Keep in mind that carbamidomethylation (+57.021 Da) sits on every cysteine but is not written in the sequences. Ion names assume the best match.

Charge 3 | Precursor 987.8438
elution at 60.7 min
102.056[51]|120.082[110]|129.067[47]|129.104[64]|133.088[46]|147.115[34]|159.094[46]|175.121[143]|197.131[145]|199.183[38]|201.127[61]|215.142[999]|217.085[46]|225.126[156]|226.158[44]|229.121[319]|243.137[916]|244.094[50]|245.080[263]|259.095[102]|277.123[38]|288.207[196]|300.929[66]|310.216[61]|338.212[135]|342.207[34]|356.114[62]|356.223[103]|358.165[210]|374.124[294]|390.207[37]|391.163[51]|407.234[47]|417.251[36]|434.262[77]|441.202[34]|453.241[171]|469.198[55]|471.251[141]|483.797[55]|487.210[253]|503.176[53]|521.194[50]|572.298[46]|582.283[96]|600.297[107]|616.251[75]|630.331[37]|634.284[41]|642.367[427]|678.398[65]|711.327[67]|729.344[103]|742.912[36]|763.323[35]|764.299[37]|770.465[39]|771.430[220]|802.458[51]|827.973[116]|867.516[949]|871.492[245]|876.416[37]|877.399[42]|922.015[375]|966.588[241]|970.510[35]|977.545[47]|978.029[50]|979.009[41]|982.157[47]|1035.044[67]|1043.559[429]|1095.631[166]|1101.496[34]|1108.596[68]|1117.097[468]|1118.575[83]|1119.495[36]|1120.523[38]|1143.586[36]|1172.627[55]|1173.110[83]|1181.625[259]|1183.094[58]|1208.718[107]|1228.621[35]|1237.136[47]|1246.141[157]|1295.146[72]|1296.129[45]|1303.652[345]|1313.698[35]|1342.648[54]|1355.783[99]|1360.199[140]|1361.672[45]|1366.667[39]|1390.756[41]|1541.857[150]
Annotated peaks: {"y1": 175.121, "y2": 288.207, "y3": 417.251, "y5": 642.367, "y6": 770.465, "y7": 867.516, "y7(2+)": 434.262, "y8": 966.588, "y8(2+)": 483.797, "y9": 1095.631, "y10": 1208.718, "y11": 1355.783, "y11(2+)": 678.398, "y12(2+)": 742.912, "y13": 1541.857, "y13(2+)": 771.430, "y14(2+)": 827.973, "y15(2+)": 871.492, "y16(2+)": 922.015, "y18(2+)": 1043.559, "y19(2+)": 1117.097, "y20(2+)": 1181.625, "y21(2+)": 1246.141, "y22(2+)": 1303.652, "y23(2+)": 1360.199, "b2": 243.137, "b3": 356.223, "b4": 471.251, "b5": 600.297, "b6": 729.344, "b7": 876.416, "b9": 1119.495, "y17-17(2+)": 978.029, "y18-17(2+)": 1035.044, "y20-17(2+)": 1173.110, "y21-18(2+)": 1237.136, "y22-17(2+)": 1295.146, "b2-18": 225.126, "b3-18": 338.212, "b4-18": 453.241, "b5-18": 582.283, "b6-18": 711.327, "b9-18": 1101.496, "a1": 102.056, "a2": 215.142, "a5": 572.298, "internal VP": 197.131, "internal SL": 201.127, "internal DE-28": 217.085, "internal PK": 226.158, "internal ID": 229.121, "internal DE": 245.080, "internal EE": 259.095, "internal EF": 277.123, "internal IID": 342.207, "internal DEE-18": 356.114, "internal IDE": 358.165, "internal DEE": 374.124, "internal EFL": 390.207, "internal IDEE": 487.210, "internal DEEF": 521.194, "imm. F": 120.082}
Ranking:
1) EIIDEEFNETSLGEFLEVPKPQEIR (near certain, 99%)
Calculated monoisotopic mass: 2960.4655 Da
Explained intensity: 86%
Bonds covered: 21 of 24
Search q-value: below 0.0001
Stretches of unproven order: E1-I2, N8-E9, P21-Q22

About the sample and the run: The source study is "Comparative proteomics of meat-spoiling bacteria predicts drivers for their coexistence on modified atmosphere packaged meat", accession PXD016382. Recorded for this sample: material: bacterial cells; medium: meat simulation medium; time: exponential growth phase. Protein cleavage by trypsin. The spectra come from Q Exactive HF-X, and fragmentation was by HCD.